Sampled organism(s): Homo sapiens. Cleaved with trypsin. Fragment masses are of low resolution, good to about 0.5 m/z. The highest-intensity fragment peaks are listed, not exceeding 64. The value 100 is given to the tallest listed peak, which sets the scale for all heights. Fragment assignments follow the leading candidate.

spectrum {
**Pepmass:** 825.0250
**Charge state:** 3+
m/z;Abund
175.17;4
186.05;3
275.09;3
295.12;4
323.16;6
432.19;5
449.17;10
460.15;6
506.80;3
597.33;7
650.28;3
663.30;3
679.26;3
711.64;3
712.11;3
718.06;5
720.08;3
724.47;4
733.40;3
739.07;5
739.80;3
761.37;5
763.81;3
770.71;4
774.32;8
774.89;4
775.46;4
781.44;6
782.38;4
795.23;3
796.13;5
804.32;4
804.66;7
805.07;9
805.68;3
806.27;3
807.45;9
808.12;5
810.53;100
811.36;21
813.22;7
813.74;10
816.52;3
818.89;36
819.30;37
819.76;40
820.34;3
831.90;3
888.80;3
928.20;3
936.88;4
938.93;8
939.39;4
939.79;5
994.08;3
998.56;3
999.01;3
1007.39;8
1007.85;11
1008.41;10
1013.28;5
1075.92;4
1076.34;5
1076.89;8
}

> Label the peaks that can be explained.
175.17 → y1 +R
449.17 → y3 +NC[+57.0215]
663.30 → y5 +VD
831.90 → y14++
938.93 → y16++ +TL
1007.85 → y17++ +H
1075.92 → y18++ +H
186.05 → b3 +GAG
323.16 → b4 +H
460.15 → b5 +H
597.33 → b6 +H
819.30 → parent-H2O+++

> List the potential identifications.
GAGHHHTLDSC[+57.0215]RGGHTEVDNC[+57.0215]R
Estimated confidence: confident, 99%
Also possible: none

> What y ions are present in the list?
y1, y3, y5, y14, y16, y17 and y18.

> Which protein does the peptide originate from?
Desmocollin-2 (DSC2, Q02487), residues 799 to 820; it is shared, with other genes numbering 1.